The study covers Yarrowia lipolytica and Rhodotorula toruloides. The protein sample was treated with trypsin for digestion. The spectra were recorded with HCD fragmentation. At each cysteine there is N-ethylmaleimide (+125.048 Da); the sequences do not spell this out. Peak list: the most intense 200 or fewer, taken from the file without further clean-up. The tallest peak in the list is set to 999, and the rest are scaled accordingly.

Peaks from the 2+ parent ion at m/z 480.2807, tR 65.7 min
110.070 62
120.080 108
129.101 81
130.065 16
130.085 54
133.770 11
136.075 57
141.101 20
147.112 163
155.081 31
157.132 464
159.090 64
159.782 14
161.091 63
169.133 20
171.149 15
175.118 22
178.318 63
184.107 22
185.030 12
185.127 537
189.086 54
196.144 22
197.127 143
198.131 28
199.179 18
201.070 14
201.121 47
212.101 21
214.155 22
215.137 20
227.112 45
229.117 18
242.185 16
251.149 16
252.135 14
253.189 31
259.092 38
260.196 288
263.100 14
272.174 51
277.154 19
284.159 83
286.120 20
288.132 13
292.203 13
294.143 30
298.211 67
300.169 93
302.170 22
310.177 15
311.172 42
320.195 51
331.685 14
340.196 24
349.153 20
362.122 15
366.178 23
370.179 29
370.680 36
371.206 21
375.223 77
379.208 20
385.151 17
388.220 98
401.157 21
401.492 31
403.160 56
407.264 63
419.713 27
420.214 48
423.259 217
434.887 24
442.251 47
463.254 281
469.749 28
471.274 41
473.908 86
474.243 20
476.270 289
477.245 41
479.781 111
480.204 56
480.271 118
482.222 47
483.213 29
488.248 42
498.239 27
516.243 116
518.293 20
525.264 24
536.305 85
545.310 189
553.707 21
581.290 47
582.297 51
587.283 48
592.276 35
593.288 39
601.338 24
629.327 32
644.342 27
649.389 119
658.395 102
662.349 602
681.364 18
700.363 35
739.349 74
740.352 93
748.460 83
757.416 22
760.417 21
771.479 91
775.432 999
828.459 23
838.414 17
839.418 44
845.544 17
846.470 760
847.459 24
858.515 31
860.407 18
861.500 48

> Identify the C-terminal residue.
Lysine, symbol K.

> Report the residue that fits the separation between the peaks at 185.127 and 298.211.
Delta = 113.084; match: leucine or isoleucine (L/I) (residue mass 113.084).

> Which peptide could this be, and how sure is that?
#1 IALWTDIK (very strong, 99%)

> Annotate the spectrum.
129.10 [y1-H2O], 130.09 [y1-NH3], 147.11 [y1], 157.13 [a2], 159.09 [imm(W)], 185.13 [b2], 201.12 [internal DI-CO], 229.12 [internal DI], 242.19 [y2-H2O], 260.20 [y2], 272.17 [internal LW-CO], 288.13 [internal WT], 298.21 [b3], 300.17 [internal LW], 371.21 [internal ALW], 375.22 [y3], 385.15 [internal WTD-H2O], 388.22 [y6²⁺], 403.16 [internal WTD], 471.27 [p-H2O²⁺], 476.27 [y4], 516.24 [internal LWTD], 644.34 [y5-H2O], 662.35 [y5], 700.36 [b6], 757.42 [y6-H2O], 775.43 [y6], 828.46 [y7-H2O], 846.47 [y7]

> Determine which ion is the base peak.
At m/z 775.432: y6, corresponding to the last 6 residues (LWTDIK), charge 1+.

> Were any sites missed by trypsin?
No missed sites.

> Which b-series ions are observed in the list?
b2, b3 and b6.